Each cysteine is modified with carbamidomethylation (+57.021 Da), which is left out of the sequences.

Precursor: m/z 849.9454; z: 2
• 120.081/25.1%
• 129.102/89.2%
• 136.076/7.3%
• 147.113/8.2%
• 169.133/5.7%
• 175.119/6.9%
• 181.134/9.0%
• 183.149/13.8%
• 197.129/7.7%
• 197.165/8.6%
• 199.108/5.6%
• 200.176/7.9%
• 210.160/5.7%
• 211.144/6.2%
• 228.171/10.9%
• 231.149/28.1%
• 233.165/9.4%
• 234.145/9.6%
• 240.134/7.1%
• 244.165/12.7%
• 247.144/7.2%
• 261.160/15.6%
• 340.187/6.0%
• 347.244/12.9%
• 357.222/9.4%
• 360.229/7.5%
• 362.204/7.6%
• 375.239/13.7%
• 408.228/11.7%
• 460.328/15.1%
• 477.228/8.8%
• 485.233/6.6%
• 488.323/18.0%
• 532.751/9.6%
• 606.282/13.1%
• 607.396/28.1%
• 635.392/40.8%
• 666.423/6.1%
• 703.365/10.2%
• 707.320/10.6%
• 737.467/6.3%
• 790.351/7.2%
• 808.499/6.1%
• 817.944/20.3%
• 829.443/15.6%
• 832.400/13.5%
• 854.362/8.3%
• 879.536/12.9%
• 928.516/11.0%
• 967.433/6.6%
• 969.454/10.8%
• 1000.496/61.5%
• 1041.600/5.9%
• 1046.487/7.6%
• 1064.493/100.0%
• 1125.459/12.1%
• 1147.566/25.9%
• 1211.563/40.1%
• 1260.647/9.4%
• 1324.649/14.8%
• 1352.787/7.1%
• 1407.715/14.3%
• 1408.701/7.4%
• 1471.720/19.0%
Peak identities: 120.081 [Imm-F] | 129.102 [y1-H2O] | 147.113 [y1] | 200.176 [a2] | 210.160 [b2-H2O] | 211.144 [b2-NH3] | 228.171 [b2] | 233.165 [int(FL-CO)] | 234.145 [y2] | 247.144 [int(VF)] | 261.160 [int(FL)] | 347.244 [a3] | 360.229 [int(VFL)] | 362.204 [y3] | 375.239 [b3] | 408.228 [int(FLF)] | 460.328 [a4] | 477.228 [y4] | 488.323 [b4] | 532.751 [y9++] | 607.396 [a5] | 635.392 [b5] | 707.320 [y6] | 817.944 [prec-CH4SO++] | 854.362 [y7] | 967.433 [y8] | 1000.496 [y9-CH4SO] | 1046.487 [y9-H2O] | 1064.493 [y9] | 1147.566 [y10-CH4SO] | 1211.563 [y10] | 1260.647 [y11-CH4SO] | 1324.649 [y11] | 1407.715 [y12-CH4SO] | 1471.720 [y12]
Candidates:
1. KVFLFPLM(+15.99)TEDQSK 99%
Molecular formula: C78H123N17O23S
Mass error: +3.8 ppm
Explained intensity: 72%
Bonds covered: 11 of 13
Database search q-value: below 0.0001
From protein: Uncharacterized protein (A0A7M7Q3P4)
Observed mass: 1697.876 Da
Stretches of unproven order: K1-V2, T9-E10

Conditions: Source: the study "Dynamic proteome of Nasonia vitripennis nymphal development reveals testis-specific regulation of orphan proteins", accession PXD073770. Origin (species): Nasonia vitripennis. Digest: trypsin. The mass spectrometer used for acquisition was Q Exactive HF.